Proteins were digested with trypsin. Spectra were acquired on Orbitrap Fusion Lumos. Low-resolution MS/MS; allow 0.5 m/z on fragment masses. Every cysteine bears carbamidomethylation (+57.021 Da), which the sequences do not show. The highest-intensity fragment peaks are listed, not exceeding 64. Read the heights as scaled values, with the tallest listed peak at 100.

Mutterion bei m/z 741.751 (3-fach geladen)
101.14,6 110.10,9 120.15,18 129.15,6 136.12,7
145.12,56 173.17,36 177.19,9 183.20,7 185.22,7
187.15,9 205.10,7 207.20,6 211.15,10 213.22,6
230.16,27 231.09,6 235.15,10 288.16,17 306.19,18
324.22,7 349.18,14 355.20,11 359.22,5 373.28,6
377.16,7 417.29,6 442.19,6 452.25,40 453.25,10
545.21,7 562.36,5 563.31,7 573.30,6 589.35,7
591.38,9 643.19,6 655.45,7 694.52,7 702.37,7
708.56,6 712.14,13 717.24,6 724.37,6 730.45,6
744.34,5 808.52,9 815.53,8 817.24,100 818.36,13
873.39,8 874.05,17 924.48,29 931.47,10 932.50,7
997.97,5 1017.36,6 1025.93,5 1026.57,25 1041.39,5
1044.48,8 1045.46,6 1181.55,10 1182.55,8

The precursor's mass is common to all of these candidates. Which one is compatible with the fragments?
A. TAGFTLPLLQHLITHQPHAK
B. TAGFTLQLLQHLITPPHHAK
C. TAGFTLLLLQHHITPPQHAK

Option: A; peptide: TAGFTLPLLQHLITHQPHAK. b and y ions matched in the spectrum: 19 for A, 12 for B and 10 for C.

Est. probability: 99%
Annotation:
110.10 imm. H
120.15 imm. F
129.15 y1-H2O
145.12 a2
173.17 b2
230.16 b3
349.18 a4
355.20 y3
377.16 b4
452.25 y4
453.25 y4 13C
562.36 y5-H2O
573.30 b6-H2O
591.38 b6 or y10^2
655.45 y11^2
712.14 y12^2
717.24 y6
817.24 y14^2
924.48 y16^2
931.47 y8
932.50 y8 13C
1026.57 y9-H2O or y18^2
1044.48 y9
1045.46 y9 13C
1181.55 y10
1182.55 y10 13C